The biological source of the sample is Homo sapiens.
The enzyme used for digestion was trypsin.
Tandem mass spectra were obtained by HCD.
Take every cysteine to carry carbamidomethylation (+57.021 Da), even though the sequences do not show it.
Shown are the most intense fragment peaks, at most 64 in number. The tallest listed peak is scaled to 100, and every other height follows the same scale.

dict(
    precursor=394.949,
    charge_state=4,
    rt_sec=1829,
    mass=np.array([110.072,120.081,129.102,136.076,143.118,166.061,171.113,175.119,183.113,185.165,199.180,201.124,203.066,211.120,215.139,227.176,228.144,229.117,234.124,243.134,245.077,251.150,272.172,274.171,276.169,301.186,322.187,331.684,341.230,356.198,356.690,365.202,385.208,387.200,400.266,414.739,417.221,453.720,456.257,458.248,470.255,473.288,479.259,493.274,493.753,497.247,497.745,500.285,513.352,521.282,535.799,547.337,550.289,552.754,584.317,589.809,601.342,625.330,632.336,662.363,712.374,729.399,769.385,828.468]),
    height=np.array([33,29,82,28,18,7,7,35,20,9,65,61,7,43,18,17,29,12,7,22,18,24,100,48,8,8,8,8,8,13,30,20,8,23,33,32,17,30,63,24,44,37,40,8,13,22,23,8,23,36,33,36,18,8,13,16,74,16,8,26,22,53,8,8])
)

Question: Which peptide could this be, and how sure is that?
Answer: ARLDQSDEDFKPR
Est. probability: 0.99

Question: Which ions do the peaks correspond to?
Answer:
| m/z | ion |
|---|---|
| 120.081 | imm F |
| 175.119 | y1 |
| 211.120 | b2-NH3 |
| 228.144 | b2 |
| 272.172 | y2 |
| 274.171 | y4++ |
| 331.684 | y5++ |
| 341.230 | b3 |
| 387.200 | y6-H2O++ |
| 400.266 | y3 |
| 453.720 | y7++ |
| 456.257 | b4 |
| 547.337 | y4 |
| 552.754 | y9-NH3++ |
| 584.317 | b5 |
| 662.363 | y5 |